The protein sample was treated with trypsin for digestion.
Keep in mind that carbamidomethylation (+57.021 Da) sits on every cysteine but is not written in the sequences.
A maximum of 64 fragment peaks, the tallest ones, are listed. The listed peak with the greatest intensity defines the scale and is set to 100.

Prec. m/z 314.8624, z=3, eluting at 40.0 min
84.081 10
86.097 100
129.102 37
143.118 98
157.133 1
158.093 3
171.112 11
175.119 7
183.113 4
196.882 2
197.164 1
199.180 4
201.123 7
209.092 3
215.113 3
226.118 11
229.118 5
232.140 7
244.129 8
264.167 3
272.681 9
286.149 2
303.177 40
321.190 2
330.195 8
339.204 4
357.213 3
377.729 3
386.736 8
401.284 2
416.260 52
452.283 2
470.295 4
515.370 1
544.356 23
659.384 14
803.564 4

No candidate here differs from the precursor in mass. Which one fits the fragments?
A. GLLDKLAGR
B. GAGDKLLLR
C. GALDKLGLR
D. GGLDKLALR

Result: A, GLLDKLAGR. b and y ions that find a matching peak: 10 for A, 2 for B, 1 for C and 1 for D.

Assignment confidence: 0.99
What each peak is: [(84.08, "immonium K-NH3"), (86.10, "immonium L/I"), (143.12, "a2"), (158.09, "y1-NH3"), (171.11, "b2"), (175.12, "y1"), (201.12, "internal-LD-CO"), (215.11, "y2-NH3"), (229.12, "internal-LD"), (232.14, "y2"), (244.13, "internal-DK"), (272.68, "y5^2+"), (286.15, "y3-NH3"), (303.18, "y3"), (321.19, "y6-H2O^2+"), (330.20, "y6^2+"), (357.21, "internal-LDK"), (377.73, "y7-H2O^2+"), (386.74, "y7^2+"), (416.26, "y4"), (470.30, "internal-LLDK"), (544.36, "y5"), (659.38, "y6")]